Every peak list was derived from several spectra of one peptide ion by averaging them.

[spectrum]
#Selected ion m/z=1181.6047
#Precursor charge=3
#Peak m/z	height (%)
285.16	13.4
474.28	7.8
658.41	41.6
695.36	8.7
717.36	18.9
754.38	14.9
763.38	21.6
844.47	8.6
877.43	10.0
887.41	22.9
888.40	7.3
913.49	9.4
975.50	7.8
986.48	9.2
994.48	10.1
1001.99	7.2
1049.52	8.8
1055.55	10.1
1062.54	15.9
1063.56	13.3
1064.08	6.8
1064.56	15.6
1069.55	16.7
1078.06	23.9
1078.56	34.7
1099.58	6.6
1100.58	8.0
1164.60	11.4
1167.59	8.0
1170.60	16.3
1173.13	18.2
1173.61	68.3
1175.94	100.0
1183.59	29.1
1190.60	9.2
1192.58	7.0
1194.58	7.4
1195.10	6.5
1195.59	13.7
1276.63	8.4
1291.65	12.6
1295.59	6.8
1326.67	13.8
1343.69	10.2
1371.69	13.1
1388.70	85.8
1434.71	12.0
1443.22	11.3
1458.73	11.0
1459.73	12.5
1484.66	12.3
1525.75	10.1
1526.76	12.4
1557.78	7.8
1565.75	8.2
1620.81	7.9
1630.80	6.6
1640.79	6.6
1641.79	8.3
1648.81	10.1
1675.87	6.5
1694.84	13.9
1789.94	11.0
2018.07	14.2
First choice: QGVLPQRPALVNLQC(+57.02)DIDHPTQSMADLAWLR
Estimated probability: 90%
Lower-ranked matches: nothing close
Modified residues: carbamidomethylation on C15; Elemental formula: C154H248N46O46S2; Protein: Putative carbamoyltransferase YgeW (ygeW, Q46803); Order not fixed by the main ion series: Q1-V3, L4-D16, A25-D26, L27-A28, W29-R31
Assignments: 474.28 [y3]; 658.41 [y5]; 844.47 [y7]; 975.50 [y8]; 1062.54 [y9]; 1190.60 [y10]; 1291.65 [y11]; 1388.70 [y12]; 1525.75 [y13]; 763.38 [y13++]; 1640.79 [y14]; 877.43 [y15++]; 285.16 [b3]; 1789.94 [b16]; 2018.07 [b18]; 1078.06 [b19++]; 1443.22 [b26++]; 1371.69 [y12-NH3]; 754.38 [y13-H2O++]; 1620.81 [y28-H2O++]; 1069.55 [b19-NH3++]; 1434.71 [b26-NH3++]; 1526.76 [b28-NH3++]; 1675.87 [b30-H2O++]; 1175.94 [precursor-NH3+++]; 1063.56 [y9 13C]; 1064.56 [y9 13C2]; 1078.56 [b19++ 13C]; 1641.79 [y14 13C]

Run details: This one is from Escherichia coli. Peptides were fragmented with HCD.